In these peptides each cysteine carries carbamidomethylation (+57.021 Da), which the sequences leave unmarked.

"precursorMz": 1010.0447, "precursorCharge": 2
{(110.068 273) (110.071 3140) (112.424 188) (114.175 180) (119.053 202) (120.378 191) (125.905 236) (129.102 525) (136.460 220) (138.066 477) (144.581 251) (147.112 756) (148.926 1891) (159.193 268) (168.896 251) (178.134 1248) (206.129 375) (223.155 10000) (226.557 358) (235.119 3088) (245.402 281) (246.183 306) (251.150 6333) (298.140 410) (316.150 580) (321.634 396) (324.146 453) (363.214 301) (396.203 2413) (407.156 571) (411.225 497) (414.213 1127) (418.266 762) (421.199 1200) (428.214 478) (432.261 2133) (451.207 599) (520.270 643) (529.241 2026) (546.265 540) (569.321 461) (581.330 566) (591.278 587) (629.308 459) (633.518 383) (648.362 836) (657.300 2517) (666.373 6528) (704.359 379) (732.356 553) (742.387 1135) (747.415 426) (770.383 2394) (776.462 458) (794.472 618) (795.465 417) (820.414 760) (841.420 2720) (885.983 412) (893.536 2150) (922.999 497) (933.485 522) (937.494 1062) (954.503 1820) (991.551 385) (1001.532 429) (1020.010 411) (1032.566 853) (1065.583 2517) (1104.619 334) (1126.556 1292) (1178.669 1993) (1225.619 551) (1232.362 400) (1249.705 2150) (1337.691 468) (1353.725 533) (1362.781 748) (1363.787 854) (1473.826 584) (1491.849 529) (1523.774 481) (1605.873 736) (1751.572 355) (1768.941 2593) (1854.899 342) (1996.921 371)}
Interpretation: HIYDQLALGDVKPHWVK, probability 0.99
Mods: none | Chemical formula: C95H143N25O24 | Monoisotopic mass: 2018.0738 Da | Intensity explained: 76% | Backbone bonds with an ion: 14 of 16 | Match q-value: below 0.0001 | Order taken from the database: H1-I2, G9-D10
Labelled peaks: a2+ 223.155, y5+ 666.373, b2+ 251.150, immonium H 110.071, int(PH) 235.119, b7+ 841.420, y15+ 1768.941, b5+ 657.300, y9+ 1065.583, b3-H2O+ 396.203, b6+ 770.383, y7+ 893.536, y11+ 1249.705, y3+ 432.261, b4+ 529.241, y10+ 1178.669, b8+ 954.503, b10+ 1126.556, int(PHW) 421.199, a6+ 742.387, b3+ 414.213, y12+ iso1 1363.787, y1+ 147.112, y12+ 1362.781, y14+ 1605.873, int(PHWV) 520.270, y6+ 794.472, y13-NH3+ 1473.826, int(YDQ) 407.156, y10-NH3++ 581.330, b11+ 1225.619, b12+ 1353.725, y1-H2O+ 129.102, int(DQLA) 428.214, y4+ 569.321, a5+ 629.308, int(HW) 324.146, parent-NH3++ 1001.532, y2+ 246.183, int(KPH) 363.214

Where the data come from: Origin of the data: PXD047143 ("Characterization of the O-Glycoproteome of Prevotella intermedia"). Sample: Prevotella intermedia ATCC 25611 = DSM 20706. Experimental condition: strain: ATCC 25611. Proteolytic enzyme: trypsin. Recorded on Orbitrap Fusion Lumos.